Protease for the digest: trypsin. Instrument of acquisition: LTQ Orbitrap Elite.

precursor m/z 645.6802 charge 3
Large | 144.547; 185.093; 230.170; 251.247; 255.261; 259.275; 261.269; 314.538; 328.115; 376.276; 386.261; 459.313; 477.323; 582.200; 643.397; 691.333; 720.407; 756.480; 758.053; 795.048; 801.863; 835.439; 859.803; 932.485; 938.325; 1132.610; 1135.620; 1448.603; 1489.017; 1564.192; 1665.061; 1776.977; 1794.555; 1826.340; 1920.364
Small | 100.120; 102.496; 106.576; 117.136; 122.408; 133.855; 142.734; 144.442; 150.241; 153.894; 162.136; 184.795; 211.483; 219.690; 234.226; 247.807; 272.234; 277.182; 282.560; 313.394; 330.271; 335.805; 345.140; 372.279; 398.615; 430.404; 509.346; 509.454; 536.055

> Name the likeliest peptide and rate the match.
1. TK[+229.1629]PSISC[+57.0215]PDDQTK[+229.1629] | 0.99

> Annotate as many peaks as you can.
376.276 = y(1); 477.323 = y(2); 720.407 = y(4); 835.439 = y(5); 932.485 = y(6); 459.313 = b(2); 643.397 = b(4); 756.480 = b(5); 328.115 = int(PDD); 345.140 = int(DQT); 230.170 = cleaved tag

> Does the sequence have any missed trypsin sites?
No, none.

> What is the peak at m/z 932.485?
The signal at m/z 932.485 is annotated y(6): the last 6 residues (PDDQTK), charge 1+.

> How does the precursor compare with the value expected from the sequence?
The calculated value is m/z 645.6801, and the resulting error is +0.2 ppm.